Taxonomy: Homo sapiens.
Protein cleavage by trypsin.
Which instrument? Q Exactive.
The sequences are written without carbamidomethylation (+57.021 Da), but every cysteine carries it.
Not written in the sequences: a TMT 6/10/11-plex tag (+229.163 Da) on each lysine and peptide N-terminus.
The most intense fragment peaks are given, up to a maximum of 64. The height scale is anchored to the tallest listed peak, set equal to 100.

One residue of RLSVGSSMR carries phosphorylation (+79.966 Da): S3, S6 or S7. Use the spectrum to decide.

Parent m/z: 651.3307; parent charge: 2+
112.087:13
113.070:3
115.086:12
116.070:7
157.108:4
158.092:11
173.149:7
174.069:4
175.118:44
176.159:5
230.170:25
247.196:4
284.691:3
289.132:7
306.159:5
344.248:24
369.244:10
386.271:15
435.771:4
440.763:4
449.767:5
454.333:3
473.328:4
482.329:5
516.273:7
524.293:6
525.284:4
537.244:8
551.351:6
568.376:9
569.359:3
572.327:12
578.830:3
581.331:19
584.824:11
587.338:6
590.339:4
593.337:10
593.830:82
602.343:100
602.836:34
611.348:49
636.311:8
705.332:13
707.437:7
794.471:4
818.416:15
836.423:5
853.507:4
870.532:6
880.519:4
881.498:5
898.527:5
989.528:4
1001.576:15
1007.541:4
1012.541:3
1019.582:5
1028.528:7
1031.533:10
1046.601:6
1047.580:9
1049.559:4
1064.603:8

Position of the modification: S3. Written out: RLS[+79.9663]VGSSMR. S3, not S6, is consistent with y(5) at 537.244 and y(6) at 636.311. The observation of y(5) at 537.244 and y(6) at 636.311 is consistent with S3 and inconsistent with S7.

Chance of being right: 0.98
Peaks accounted for: y(1) at 175.118 | y(2) at 306.159 | y(5) at 537.244 | y(6) at 636.311 | b(1) at 386.271 | y(1)-H2O at 157.108 | y(1)-NH3 at 158.092 | y(2)-NH3 at 289.132 | y(7)-H3PO4 at 705.332 | y(8)-H3PO4 at 818.416 | b(2)-NH3 at 482.329 | b(3)-H3PO4 at 568.376 | b(7)-H3PO4 at 898.527 | b(7)-H3PO4^2 at 449.767 | precursor-H3PO4^2 at 602.343 | immonium R-NH3 at 112.087 | intact tag at 230.170